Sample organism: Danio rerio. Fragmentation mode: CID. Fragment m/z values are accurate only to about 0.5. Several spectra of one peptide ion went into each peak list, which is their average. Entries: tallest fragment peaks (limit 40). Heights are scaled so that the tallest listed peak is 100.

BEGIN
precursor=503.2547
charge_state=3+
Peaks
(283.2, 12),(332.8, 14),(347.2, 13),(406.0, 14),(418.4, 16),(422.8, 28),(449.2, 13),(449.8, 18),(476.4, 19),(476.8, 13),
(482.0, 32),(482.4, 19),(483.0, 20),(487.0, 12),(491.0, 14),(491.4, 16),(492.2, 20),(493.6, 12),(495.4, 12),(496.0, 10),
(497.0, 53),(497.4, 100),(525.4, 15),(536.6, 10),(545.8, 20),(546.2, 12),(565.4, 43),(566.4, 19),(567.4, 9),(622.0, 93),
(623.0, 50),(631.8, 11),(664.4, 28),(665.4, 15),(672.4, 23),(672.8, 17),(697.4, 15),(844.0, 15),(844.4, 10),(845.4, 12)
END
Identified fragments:
347.2 y3 +TVK
418.4 y4 +A
565.4 y5 +M(ox)
664.4 y6 +V
332.8 y6^2
492.2 y9^2 +GDM(ox)
525.4 b6
697.4 b8 +GD
844.4 b9 +M(ox)
422.8 b9^2
545.8 b11^2 +VM(ox)
631.8 b13^2 +AT
672.4 b14-H2O^2
497.4 parent-H2O^3
566.4 y5 iso1
665.4 y6 iso1
Peptide call: LPSAGVGDM(ox)VM(ox)ATVK, probability 90%
Chemical formula: C63H110N16O22S2 | Calculated monoisotopic mass: 1506.7422 Da | Protein match: Large ribosomal subunit protein uL14 (rpl23, Q6PC14) | Protein positions: 52-66 | Species: Danio rerio